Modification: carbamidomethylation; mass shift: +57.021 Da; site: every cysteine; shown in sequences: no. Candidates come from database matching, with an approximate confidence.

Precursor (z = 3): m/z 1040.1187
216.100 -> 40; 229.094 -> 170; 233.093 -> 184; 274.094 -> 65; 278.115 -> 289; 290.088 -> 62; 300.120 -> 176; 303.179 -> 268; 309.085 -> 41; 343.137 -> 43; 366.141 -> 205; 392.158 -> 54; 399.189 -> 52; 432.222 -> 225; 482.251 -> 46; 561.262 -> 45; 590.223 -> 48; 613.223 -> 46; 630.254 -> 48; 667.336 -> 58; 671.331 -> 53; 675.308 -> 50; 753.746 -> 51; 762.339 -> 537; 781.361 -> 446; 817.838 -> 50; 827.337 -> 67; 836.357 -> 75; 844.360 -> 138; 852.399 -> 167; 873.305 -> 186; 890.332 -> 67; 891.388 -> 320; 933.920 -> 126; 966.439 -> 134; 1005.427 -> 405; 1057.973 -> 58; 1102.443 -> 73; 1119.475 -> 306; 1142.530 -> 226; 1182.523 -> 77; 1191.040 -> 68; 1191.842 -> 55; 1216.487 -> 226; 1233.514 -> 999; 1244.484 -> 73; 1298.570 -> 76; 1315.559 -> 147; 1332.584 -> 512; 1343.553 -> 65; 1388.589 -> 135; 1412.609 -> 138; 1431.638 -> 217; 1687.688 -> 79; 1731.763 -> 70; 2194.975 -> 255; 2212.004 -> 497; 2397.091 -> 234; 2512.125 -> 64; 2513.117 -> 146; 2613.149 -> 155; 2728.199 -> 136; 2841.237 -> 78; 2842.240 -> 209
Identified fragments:
mz,ion
303.179,y2
432.222,y3
561.262,y4
675.308,y5
762.339,y6
891.388,y7
1005.427,y8
1119.475,y9
1233.514,y10
1332.584,y11
1431.638,y12
1057.973,y18++
2212.004,y19
2397.091,y21
2512.125,y22
2613.149,y23
2841.237,y25
278.115,b2
392.158,b3
1388.589,b12
844.360,b15++
1102.443,y9-NH3
1216.487,y10-NH3
1315.559,y11-NH3
2194.975,y19-NH3
1298.570,y23-NH3++
1412.609,y25-NH3++
590.223,b5-NH3
890.332,b8-NH3
216.100,internal-NT
229.094,internal-NN
300.120,internal-PSD
343.137,internal-NNN
399.189,internal-PSDV
482.251,internal-PNRN
2513.117,y22 isotope
2842.240,y25 isotope
First choice: YNNNTDNAPNRNPSDVVNNNESNEEQR - firm, 99%
Chemical formula: C122H188N44O53 | Calculated monoisotopic mass: 3117.3368 Da | Precursor mass error: -0.8 ppm | Intensity explained: 72% | Bonds covered: 19 of 26 | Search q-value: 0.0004 | Species: Plasmodium falciparum | Observed mass: 3117.334 Da

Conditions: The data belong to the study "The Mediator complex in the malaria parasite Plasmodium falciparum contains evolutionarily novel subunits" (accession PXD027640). Material from Plasmodium falciparum 3D7 was analysed. Conditions of this sample: strain: 3D7; genotype: PfMed31 HA-tagged; treatment: bait: PfMed31-HA. Proteins were proteolysed with trypsin. MS instrument: Q Exactive.